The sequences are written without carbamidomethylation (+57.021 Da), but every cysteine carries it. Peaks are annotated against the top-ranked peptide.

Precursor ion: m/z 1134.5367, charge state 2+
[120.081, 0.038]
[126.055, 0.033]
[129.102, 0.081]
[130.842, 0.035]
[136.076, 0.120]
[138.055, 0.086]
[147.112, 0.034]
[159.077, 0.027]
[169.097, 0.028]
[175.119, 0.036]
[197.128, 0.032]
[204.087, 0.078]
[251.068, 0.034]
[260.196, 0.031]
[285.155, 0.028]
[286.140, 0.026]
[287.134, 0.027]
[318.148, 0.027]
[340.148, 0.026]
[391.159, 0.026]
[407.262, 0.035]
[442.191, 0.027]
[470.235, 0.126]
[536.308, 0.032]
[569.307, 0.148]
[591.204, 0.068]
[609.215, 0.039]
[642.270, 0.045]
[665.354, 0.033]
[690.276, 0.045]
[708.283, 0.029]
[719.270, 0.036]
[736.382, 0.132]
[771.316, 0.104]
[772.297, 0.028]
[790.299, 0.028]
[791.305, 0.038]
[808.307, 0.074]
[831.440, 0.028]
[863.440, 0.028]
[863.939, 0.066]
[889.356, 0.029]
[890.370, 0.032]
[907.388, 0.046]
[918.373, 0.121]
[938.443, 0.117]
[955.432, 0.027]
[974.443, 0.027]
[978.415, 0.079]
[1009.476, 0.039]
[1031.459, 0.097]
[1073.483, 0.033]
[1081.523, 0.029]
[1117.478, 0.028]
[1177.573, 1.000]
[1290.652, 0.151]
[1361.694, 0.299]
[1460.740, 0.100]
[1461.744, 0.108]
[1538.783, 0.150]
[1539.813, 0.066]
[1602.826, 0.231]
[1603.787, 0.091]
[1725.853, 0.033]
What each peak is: y1 147.112; y2 260.196; y3 407.262; y4 536.308; y5 665.354; y6 736.382; y8 938.443; y9 1009.476; y11 1177.573; y12 1290.652; y13 1361.694; y14 1460.740; b4 287.134; b9 808.307; b10 907.388; b11 978.415; y1-H2O 129.102; b8-H2O 719.270; b9-H2O 790.299; b10-H2O 889.356; b12-H2O 1073.483; internal AS 159.077; internal PA 169.097; internal N[Deamidated]AV 286.140; internal PAASD 442.191; F immonium 120.081; Y immonium 136.076; y14 iso1 1461.744
Rank 1: GAASGYDN[Deamidated]AVALPAASDAEEFLK [fairly high]
PTMs: deamidation on N8
Molecular formula: C99H150N24O37
Theoretical neutral mass: 2267.0594 Da
Error: -0.2 ppm
Cleavages seen: 13 of 22
Protein match: 33kDa oxygen evolving protein of photosystem II (D9Q98_002581, A0A9D4TTL9)
Location: 215-237
Residues the ladder does not order: G1-S4, G5-A9, P13-A14, S16-D17

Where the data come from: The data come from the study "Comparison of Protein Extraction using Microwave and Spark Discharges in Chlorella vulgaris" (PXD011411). organism=Chlorella vulgaris. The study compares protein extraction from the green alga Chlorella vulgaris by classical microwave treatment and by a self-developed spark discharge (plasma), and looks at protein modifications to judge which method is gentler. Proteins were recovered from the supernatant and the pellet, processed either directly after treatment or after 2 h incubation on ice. Sample details: material: whole cells; treatment: spark discharge; extract: pellet; time: directly processed. Enzyme: trypsin. Instrument = Q Exactive; fragmentation = HCD.